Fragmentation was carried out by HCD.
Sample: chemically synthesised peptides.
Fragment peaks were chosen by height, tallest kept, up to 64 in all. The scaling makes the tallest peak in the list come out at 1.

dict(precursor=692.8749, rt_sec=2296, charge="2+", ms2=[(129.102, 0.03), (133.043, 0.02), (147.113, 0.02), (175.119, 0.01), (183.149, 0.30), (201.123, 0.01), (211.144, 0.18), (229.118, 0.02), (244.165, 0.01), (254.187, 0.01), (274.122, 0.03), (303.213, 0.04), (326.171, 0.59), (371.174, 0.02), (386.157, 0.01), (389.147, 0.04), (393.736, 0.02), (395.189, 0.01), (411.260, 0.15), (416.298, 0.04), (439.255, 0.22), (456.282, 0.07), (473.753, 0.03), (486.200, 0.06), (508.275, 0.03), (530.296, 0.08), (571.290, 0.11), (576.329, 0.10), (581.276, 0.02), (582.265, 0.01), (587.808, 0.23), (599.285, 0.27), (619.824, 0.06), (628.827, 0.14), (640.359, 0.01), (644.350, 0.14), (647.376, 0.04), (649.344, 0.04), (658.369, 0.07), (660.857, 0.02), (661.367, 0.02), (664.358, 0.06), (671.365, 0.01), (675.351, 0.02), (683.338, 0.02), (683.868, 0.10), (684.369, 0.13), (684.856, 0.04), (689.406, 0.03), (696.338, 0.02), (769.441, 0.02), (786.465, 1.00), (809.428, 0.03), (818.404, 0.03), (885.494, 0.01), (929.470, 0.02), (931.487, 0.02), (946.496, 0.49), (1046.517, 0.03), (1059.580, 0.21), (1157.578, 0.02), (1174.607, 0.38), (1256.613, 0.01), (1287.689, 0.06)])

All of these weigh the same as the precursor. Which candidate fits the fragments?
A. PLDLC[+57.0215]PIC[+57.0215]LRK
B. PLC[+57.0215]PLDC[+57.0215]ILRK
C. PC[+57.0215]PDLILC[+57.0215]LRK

A, peptide PLDLC[+57.0215]PIC[+57.0215]LRK. Matches (b and y ions) = 22 for A, 12 for B and 10 for C.

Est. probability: 0.99
Labelled peaks: 129.102 [y1-18], 133.043 [immonium C(cam)], 147.113 [y1], 183.149 [a2], 201.123 [internal LD-28], 211.144 [b2], 229.118 [internal LD], 274.122 [internal LC[+57.0215]], 303.213 [y2], 326.171 [b3], 371.174 [internal LC[+57.0215]P], 389.147 [internal DLC[+57.0215]], 393.736 [y6^2], 411.260 [a4], 416.298 [y3], 439.255 [b4], 473.753 [y7^2], 486.200 [internal DLC[+57.0215]P], 530.296 [y8^2], 571.290 [a5], 576.329 [y4], 581.276 [b5-18], 587.808 [y9^2], 599.285 [b5], 619.824 [b10^2], 640.359 [internal PIC[+57.0215]LR], 644.350 [y10^2], 683.868 [prec-18^2], 684.369 [prec-18^2 isotope], 689.406 [y5], 696.338 [b6], 769.441 [y6-17], 786.465 [y6], 809.428 [b7], 929.470 [y7-17], 946.496 [y7], 1059.580 [y8], 1157.578 [y9-17], 1174.607 [y9], 1287.689 [y10]